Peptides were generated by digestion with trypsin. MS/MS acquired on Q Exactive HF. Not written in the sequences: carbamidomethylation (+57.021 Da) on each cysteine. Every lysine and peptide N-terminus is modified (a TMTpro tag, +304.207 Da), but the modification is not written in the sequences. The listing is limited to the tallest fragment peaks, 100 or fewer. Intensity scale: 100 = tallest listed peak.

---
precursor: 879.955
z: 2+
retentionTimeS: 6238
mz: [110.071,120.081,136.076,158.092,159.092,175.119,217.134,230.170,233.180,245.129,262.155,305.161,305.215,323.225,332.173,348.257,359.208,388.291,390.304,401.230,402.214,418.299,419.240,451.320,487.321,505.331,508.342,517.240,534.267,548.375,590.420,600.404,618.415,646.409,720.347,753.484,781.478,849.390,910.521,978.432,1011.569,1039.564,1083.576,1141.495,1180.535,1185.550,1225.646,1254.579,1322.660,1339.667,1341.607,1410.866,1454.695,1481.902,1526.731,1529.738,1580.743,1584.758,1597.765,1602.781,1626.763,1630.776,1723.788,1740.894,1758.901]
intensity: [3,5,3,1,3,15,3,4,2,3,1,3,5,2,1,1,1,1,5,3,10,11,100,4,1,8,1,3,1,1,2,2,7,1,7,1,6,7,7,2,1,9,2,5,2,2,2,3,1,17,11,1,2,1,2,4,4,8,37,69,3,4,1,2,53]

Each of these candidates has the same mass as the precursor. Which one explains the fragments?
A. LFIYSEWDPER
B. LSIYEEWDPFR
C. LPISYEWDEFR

LSIYEEWDPFR, option B.

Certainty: 0.99
Explained peaks:
120.081	imm F
136.076	imm Y
158.092	y1-NH3
159.092	imm W
175.119	y1
217.134	int(PF-CO)
245.129	int(PF)
305.161	y2-NH3
305.215	cleaved tag
390.304	a1
401.230	y3-H2O
402.214	y3-NH3
418.299	b1
419.240	y3
487.321	b2-H2O
505.331	b2
517.240	y4-NH3
534.267	y4
590.420	a3
600.404	b3-H2O
618.415	b3
720.347	y5
753.484	a4
781.478	b4
849.390	y6
910.521	b5
978.432	y7
1011.569	a6
1039.564	b6
1141.495	y8
1225.646	b7
1254.579	y9
1322.660	b8-H2O
1341.607	y10
1758.901	precursor